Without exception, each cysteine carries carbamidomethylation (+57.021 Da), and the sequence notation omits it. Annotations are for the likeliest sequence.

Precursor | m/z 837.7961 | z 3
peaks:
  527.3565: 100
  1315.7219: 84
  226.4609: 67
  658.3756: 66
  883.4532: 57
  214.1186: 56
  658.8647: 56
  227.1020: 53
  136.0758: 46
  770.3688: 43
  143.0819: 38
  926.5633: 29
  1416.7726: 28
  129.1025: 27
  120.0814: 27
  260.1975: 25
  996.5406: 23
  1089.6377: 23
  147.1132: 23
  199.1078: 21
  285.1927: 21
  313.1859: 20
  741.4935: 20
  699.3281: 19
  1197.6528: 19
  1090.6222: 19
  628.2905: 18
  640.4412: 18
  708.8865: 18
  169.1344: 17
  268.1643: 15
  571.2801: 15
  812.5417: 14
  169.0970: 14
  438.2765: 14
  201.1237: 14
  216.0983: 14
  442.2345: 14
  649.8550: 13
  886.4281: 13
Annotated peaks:
147.1132	y1
260.1975	y2
527.3565	y5
640.4412	y6
741.4935	y7
926.5633	y9
1089.6377	y10
1315.7219	y12
658.3756	y12²⁺
1416.7726	y13
708.8865	y13²⁺
143.0819	b2
214.1186	b3
313.1859	b4
442.2345	b5
628.2905	b7
699.3281	b8
770.3688	b9
883.4532	b10
996.5406	b11
129.1025	y1-H2O
649.8550	y12-NH3²⁺
285.1927	a4
169.0970	int PA
199.1078	int TP
201.1237	int VT
227.1020	int PE
268.1643	int PAV
136.0758	imm(Y)
Sequence: AAAVEADAALLVTPEYNATIPAVLK
Reliability: very high, 99%
Lower-ranked matches: n/a
Calculated monoisotopic mass: 2510.3632 Da
Error: +1.3 ppm
Bonds covered: 18 of 24
Precursor neutral mass: 2510.366 Da
Order taken from the database: A6-D7, P14-E15, N17-A18, P21-V23

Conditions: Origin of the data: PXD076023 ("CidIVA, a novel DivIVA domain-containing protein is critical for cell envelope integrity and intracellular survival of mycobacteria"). The study examines the function of DivIVA-domain proteins of Mycobacterium smegmatis, here the interaction partners of Msm5083 in lipid biogenesis. Anti-FLAG immunoprecipitates from a strain expressing 3XFLAG-tagged Msm5083 and from a control strain carrying the empty 3XFLAG vector, both grown 12 h, were compared in four biological replicates each. Conditions of this sample: organism: Mycobacterium smegmatis; material: cell lysate immunoprecipitate; treatment: anti-FLAG pull-down; time: 12 h growth. Peptides were generated by digestion with trypsin. Instrument: orbitrap; fragmentation: HCD.